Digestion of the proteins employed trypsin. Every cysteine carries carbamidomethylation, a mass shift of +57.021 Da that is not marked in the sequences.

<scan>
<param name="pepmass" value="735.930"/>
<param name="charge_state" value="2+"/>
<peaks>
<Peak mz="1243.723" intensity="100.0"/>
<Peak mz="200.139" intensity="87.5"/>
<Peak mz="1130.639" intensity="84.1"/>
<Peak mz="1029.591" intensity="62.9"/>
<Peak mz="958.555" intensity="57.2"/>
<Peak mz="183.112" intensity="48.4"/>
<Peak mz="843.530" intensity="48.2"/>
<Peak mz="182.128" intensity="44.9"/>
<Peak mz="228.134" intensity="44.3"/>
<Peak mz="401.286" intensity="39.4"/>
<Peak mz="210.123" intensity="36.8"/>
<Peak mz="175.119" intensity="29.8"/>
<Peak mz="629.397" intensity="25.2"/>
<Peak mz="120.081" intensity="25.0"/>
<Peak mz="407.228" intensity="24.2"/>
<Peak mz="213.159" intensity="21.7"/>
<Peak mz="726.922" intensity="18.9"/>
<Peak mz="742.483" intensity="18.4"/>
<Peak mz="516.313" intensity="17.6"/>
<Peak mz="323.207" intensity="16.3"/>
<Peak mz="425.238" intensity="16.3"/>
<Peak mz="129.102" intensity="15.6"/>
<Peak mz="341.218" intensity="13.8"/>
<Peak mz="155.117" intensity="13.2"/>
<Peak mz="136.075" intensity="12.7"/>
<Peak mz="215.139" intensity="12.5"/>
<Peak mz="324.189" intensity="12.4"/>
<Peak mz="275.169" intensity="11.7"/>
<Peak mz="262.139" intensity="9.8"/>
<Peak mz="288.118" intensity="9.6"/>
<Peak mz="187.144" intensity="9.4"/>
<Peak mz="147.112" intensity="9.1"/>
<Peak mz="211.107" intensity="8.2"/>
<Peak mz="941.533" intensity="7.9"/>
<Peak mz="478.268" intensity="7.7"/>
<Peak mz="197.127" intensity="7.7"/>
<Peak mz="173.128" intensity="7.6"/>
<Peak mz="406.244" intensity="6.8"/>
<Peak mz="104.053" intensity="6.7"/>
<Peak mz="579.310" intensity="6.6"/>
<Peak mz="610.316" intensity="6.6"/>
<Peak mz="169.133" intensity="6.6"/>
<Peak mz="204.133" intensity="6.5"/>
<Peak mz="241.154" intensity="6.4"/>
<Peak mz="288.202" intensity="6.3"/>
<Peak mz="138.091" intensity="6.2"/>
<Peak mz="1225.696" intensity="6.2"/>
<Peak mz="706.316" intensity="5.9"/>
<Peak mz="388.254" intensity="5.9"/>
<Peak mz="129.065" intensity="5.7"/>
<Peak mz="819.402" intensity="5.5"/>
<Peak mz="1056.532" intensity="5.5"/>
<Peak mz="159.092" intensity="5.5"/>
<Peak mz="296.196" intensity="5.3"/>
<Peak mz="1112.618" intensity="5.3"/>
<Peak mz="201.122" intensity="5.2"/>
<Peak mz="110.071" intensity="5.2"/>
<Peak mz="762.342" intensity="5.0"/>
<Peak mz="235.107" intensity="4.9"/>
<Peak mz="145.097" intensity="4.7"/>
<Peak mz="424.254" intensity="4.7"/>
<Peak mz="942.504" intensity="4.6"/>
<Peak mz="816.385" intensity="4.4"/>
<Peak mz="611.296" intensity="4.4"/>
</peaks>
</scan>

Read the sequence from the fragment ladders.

The precursor appears at m/z 735.930 with charge 2+; its neutral mass is 1469.845 Da.

The y series is read from the C-terminus and starts from water plus a proton (19.018):
y1 175.119: +156.101 = R
y2 288.202: +113.083 = L/I
y3 401.286: +113.084 = L/I
y4 516.313: +115.027 = D
y5 629.397: +113.084 = L/I
y6 742.483: +113.086 = L/I
y7 843.530: +101.047 = T
y8 958.555: +115.025 = D
y9 1029.591: +71.036 = A
y10 1130.639: +101.048 = T
y11 1243.723: +113.084 = L/I
The gap from the last y ion to the whole peptide (MH+) is 227.13, which corresponds to a gap that fits A + R, or L/I + N, or Q + V (order open)

b series read N-terminus first; origin at a proton (1.007):
b2 228.134: +227.127 = a gap that fits A + R, or L/I + N, or Q + V (order open)
b3 341.218: +113.084 = L/I

That gives [gap 227.127]LTADTLLDLLR; these steps do not settle the rest. Each L may be isoleucine.

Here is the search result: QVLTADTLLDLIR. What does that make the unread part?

QV accounts for the 227.127 gap (calc. 227.127).
Its calculated mass is 1469.845 Da, and the precursor gives 1469.845.

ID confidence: 99%
Ions assigned:
  175.119 y1
  187.144 internal LT-CO
  197.127 internal LT-H2O
  200.139 a2
  210.123 b2-H2O
  211.107 b2-NH3
  213.159 internal VL
  215.139 internal LT
  228.134 b2
  288.118 internal TAD
  288.202 y2
  323.207 b3-H2O
  324.189 b3-NH3
  341.218 b3
  401.286 y3
  424.254 b4-H2O
  425.238 b4-NH3
  516.313 y4
  610.316 b6-H2O
  629.397 y5
  726.922 p-H2O^2
  742.483 y6
  843.530 y7
  941.533 y8-NH3
  958.555 y8
  1029.591 y9
  1130.639 y10
  1243.723 y11